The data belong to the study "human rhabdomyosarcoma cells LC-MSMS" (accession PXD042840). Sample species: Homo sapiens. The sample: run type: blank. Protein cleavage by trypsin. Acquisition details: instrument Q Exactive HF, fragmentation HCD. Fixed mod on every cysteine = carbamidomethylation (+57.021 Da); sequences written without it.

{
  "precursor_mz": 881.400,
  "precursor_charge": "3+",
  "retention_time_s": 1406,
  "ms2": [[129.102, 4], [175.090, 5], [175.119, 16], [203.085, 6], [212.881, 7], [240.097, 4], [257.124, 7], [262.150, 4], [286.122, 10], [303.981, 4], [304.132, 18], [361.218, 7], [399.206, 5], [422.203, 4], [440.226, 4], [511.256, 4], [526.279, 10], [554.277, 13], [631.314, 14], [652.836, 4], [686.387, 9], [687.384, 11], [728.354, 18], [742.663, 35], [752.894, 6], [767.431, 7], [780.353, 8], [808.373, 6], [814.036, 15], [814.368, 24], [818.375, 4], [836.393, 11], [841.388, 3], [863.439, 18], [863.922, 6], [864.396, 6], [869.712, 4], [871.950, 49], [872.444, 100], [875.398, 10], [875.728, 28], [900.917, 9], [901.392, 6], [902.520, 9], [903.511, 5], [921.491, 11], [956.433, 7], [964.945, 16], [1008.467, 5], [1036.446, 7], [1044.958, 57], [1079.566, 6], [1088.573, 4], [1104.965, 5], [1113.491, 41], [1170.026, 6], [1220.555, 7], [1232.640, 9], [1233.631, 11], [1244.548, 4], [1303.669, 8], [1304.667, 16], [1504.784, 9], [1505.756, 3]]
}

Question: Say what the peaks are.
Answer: 175.119 -> y1 +R | 1008.467 -> y7 | 631.314 -> y9 2+ +PR | 728.354 -> y11 2+ +GH | 836.393 -> y13 2+ +SE | 900.917 -> y14 2+ +E | 964.945 -> y15 2+ +Q | 1044.958 -> y16 2+ +C | 1113.491 -> y17 2+ +H | 1170.026 -> y18 2+ +L | 780.353 -> y18 3+ | 1220.555 -> y19 2+ +T | 814.036 -> y19 3+ | 203.085 -> b2 +MA | 304.132 -> b3 +T | 554.277 -> b5 +LH | 956.433 -> y15-NH3 2+ | 1036.446 -> y16-NH3 2+ | 1104.965 -> y17-NH3 2+ | 286.122 -> b3-H2O | 399.206 -> b4-H2O | 175.090 -> a2 | 526.279 -> a5 | 875.398 -> parent-H2O 3+ | 875.728 -> parent-NH3 3+ | 814.368 -> y19 3+ isotope

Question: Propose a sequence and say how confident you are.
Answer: MATLHCQESEGHPRPHYSWYR [99%]